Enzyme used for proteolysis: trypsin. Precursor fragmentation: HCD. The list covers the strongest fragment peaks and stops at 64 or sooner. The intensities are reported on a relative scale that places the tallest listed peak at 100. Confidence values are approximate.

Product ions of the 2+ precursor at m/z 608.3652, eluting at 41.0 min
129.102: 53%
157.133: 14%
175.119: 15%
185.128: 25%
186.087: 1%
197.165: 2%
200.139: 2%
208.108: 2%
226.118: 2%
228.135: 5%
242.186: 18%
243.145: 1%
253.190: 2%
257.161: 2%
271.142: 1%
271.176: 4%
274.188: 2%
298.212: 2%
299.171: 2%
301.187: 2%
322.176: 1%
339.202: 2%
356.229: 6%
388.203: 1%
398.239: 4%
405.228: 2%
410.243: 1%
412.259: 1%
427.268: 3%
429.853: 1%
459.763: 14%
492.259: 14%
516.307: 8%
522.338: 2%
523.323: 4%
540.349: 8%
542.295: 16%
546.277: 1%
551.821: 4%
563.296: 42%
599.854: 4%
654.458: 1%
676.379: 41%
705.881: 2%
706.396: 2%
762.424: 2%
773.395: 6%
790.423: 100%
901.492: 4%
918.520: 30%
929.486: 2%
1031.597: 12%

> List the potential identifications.
LALKNIASMVR
Confidence in the match: 99%
Runners-up: nothing close

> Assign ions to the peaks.
157.133: a2+
175.119: y1+
185.128: b2+
200.139: internal NI-CO
228.135: internal NI
242.186: internal LK
243.145: internal KN
257.161: y2-NH3+
274.188: y2+
298.212: b3+
299.171: internal NIA
356.229: internal LKN
388.203: y3-NH3+
405.228: y3+
427.268: internal ALKN
459.763: y8++
492.259: y4+
516.307: y9++
522.338: b5-H2O+
523.323: b5-NH3+
540.349: b5+
551.821: y10++
563.296: y5+
599.854: prec-NH3++
676.379: y6+
773.395: y7-NH3+
790.423: y7+
901.492: y8-NH3+
918.520: y8+
1031.597: y9+